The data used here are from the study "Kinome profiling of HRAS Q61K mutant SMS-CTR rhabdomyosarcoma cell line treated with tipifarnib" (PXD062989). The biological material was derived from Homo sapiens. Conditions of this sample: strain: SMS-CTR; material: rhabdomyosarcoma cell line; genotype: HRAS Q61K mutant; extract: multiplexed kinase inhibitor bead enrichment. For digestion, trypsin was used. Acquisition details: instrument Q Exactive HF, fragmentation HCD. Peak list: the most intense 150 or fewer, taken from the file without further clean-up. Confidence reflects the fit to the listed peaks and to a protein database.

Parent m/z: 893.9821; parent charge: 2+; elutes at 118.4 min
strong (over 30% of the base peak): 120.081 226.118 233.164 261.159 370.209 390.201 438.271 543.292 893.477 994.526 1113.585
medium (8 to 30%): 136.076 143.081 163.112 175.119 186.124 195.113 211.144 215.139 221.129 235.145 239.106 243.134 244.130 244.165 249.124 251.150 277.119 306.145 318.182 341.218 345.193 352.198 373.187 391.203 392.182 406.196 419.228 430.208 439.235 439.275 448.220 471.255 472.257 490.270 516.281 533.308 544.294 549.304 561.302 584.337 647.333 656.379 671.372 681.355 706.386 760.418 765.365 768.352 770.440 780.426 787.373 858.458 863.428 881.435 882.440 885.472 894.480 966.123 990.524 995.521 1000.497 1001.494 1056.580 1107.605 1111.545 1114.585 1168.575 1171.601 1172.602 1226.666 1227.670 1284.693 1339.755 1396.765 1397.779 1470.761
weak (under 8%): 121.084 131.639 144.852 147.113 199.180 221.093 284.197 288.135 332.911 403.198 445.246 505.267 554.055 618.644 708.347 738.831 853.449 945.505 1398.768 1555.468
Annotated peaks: 370.209 [y3]; 471.255 [y4]; 584.337 [y5]; 671.372 [y6]; 770.440 [y7]; 885.472 [y8]; 1000.497 [y9]; 1113.585 [y10]; 1226.666 [y11]; 1339.755 [y12]; 1396.765 [y13]; 858.458 [y16++]; 143.081 [b2]; 244.130 [b3]; 448.220 [b5]; 561.302 [b6]; 215.139 [y2-H2O]; 352.198 [y3-H2O]; 226.118 [b3-H2O]; 373.187 [b4-H2O]; 430.208 [b5-H2O]; 543.292 [b6-H2O]; 656.379 [b7-H2O]; 533.308 [a6]; 284.197 [int. GLI]; 288.135 [int. TFG-H2O]; 306.145 [int. TFG]; 318.182 [int. FGL]; 419.228 [int. TFGL]; 120.081 [immonium F]; 121.084 [immonium F M+1]; 472.257 [y4 M+1]; 544.294 [b6-H2O M+1]; 1001.494 [y9 M+1]; 1114.585 [y10 M+1]; 1227.670 [y11 M+1]; 1397.779 [y13 M+1]
First choice: AATFGLILDDVSLTHLT
Reliability: firm, 99%
Other contenders: none close
Modifications: none
Calculated monoisotopic mass: 1785.9513 Da
Explained intensity: 38%
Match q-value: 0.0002
Organism: Homo sapiens
Cleavage: one end was not made by the enzyme